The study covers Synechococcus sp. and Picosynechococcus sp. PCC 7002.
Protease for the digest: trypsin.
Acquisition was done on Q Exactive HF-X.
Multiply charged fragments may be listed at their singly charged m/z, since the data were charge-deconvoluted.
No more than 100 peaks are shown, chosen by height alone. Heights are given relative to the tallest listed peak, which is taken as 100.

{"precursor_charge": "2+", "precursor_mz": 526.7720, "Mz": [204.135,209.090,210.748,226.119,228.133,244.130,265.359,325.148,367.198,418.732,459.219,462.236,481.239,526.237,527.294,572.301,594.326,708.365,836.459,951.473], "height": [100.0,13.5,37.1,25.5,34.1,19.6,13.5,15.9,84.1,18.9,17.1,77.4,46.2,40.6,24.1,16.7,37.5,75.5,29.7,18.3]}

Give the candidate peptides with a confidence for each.
TDKNINYGK (0.99)

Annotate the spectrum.
y2 204.14, y3 367.20, y6 708.37, y4 481.24, y5 594.33, NI internal 228.13, y7 836.46, DK internal 244.13, y7(2+) 418.73, y8 951.47, b4 459.22, b5 572.30

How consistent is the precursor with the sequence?
The deviation from the calculated m/z of 526.7722 is -0.4 ppm.